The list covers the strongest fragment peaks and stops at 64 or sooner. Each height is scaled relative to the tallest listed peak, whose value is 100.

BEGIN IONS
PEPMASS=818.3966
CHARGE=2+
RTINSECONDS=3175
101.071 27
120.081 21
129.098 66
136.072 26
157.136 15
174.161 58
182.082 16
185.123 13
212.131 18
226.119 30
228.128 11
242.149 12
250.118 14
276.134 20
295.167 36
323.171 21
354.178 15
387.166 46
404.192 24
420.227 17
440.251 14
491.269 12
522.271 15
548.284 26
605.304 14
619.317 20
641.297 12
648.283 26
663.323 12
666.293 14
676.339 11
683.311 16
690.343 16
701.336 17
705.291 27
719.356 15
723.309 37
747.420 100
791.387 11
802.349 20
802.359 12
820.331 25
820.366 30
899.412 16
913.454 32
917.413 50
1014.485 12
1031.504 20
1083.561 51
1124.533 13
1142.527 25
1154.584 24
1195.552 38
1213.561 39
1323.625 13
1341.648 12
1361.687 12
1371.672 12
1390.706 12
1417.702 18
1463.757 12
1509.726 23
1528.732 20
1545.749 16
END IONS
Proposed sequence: QFQFDGPPPQAGAIY [0.99]
Modifications: none; Calculated mass: 1634.7729 Da; Error: +3.5 ppm; Explained intensity: 46%; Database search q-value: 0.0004; Precursor neutral mass: 1634.779 Da; Order taken from the database: Q1-F2, F4-D5, G12-A13
Assigned peaks: y1 at 182.082, y2 at 295.167, b2 at 276.134, b3 at 404.192, b5 at 666.293, b6 at 723.309, b7 at 820.366, b8 at 917.413, b9 at 1014.485, b10 at 1142.527, b11 at 1213.561, b13 at 1341.648, y6-NH3 at 605.304, b3-NH3 at 387.166, b5-H2O at 648.283, b6-H2O at 705.291, b7-H2O at 802.349, b8-H2O at 899.412, b10-H2O at 1124.533, b11-H2O at 1195.552, b13-H2O at 1323.625, a1 at 101.071, int. GAI at 242.149, int. PPQ at 323.171, int. PQAG at 354.178, int. PPPQ at 420.227, int. PPQAGA at 522.271, int. PPPQAG at 548.284, imm(F) at 120.081

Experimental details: Protease for the digest: trypsin.